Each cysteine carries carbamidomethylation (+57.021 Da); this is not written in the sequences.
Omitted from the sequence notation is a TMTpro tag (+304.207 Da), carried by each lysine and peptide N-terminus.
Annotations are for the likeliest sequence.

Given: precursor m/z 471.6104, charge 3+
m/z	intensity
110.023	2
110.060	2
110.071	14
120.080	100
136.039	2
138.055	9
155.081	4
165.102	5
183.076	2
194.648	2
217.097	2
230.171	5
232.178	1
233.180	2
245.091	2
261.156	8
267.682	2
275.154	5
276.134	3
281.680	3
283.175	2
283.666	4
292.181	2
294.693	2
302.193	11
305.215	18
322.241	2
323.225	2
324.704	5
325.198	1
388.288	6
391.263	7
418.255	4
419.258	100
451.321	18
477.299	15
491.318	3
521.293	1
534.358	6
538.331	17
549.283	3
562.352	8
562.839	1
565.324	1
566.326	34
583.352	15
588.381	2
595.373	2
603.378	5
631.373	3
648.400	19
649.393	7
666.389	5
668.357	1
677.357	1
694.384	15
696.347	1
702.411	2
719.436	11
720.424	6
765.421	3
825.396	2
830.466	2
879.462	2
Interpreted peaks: 120.080 [immonium F] | 267.682 [y(2)²⁺] | 276.134 [internal FQ] | 305.215 [whole tag] | 324.704 [y(3)²⁺] | 391.263 [a(1)] | 419.258 [b(1)] | 451.321 [y(1)] | 534.358 [y(2)] | 538.331 [a(2)] | 566.326 [b(2)] | 631.373 [y(3)-NH3] | 648.400 [y(3)] | 666.389 [a(3)] | 677.357 [b(3)-NH3] | 694.384 [b(3)] | 702.411 [y(4)-NH3] | 719.436 [y(4)] | 765.421 [b(4)] | 830.466 [y(5)-NH3] | 879.462 [b(5)]
Likeliest peptide: NFQANT(-h2o)K (confidence 90%)
Mods: dehydration on T6; Molecular formula: C51[13C]14H103N13[15N]4O17; Precursor error: +1.8 ppm; Backbone bonds with an ion: 6 of 6; Protein match: DnaJ homolog subfamily C member 8 (DNAJC8, O75937); Observed mass: 1411.809 Da

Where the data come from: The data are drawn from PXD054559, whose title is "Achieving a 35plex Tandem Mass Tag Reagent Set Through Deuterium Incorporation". Species sampled: Homo sapiens. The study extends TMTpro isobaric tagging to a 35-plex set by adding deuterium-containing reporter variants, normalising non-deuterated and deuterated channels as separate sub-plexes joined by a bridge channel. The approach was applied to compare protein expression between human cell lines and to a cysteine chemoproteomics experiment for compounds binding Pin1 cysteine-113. Sample details: material: cells. Proteolytic enzyme: trypsin. Tandem mass spectra were obtained by HCD.